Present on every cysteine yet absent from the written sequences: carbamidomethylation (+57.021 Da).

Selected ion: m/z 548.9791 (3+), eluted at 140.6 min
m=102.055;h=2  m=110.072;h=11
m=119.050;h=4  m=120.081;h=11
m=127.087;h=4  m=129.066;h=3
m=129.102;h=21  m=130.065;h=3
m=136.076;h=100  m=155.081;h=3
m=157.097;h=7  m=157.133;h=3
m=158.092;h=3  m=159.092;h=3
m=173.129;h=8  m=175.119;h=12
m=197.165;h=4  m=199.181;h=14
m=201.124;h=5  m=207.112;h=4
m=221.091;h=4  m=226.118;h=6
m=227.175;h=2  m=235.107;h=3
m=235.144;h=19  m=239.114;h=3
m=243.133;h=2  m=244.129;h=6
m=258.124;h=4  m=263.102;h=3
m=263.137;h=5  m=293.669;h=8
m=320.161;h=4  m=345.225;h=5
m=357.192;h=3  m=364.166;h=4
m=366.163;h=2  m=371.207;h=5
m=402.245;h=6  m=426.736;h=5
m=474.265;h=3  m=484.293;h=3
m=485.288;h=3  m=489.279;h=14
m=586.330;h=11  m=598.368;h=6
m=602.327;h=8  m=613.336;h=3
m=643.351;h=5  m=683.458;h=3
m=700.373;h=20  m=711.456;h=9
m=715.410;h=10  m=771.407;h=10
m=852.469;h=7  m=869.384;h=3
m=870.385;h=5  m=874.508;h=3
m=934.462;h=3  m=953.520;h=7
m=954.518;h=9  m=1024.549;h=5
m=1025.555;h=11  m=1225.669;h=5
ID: KVWALLYAGGPSGVAR, probability 0.99
Elemental formula: C77H121N21O19
Calculated monoisotopic mass: 1643.9148 Da
Backbone bonds with an ion: 11 of 15
Protein: Docking protein 3 (DOK3, Q7L591)
Precursor neutral mass: 1643.915 Da
Residues whose order the peaks leave open: K1-A4, V14-A15
Fragment annotation: 127.087 [internal GP-CO]; 129.066 [internal AG]; 129.102 [internal GV-CO]; 136.076 [imm(Y)]; 155.081 [internal GP]; 157.097 [internal GV]; 158.092 [y1-NH3]; 159.092 [imm(W)]; 175.119 [y1]; 199.181 [internal LL-CO]; 207.112 [internal YA-CO]; 226.118 [internal SGV-H2O]; 227.175 [internal LL]; 235.107 [internal YA]; 244.129 [internal SGV]; 258.124 [internal WA]; 293.669 [y6(2+)]; 345.225 [y3]; 357.192 [internal VWA]; 371.207 [internal WAL]; 402.245 [y4]; 484.293 [internal WALL]; 485.288 [b4]; 489.279 [y5]; 586.330 [y6]; 598.368 [b5]; 613.336 [b12-H2O(2+)]; 643.351 [y7]; 683.458 [a6]; 700.373 [y8]; 711.456 [b6]; 771.407 [y9]; 874.508 [b7]; 934.462 [y10]; 1225.669 [b12-H2O]

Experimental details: Sample origin: Homo sapiens. Experimental condition: material: peripheral blood mononuclear cells; treatment: untreated control; extract: cytoplasmic proteins; method: LC-MS/MS, Q Exactive. The digestion used trypsin. Fragmentation used: HCD.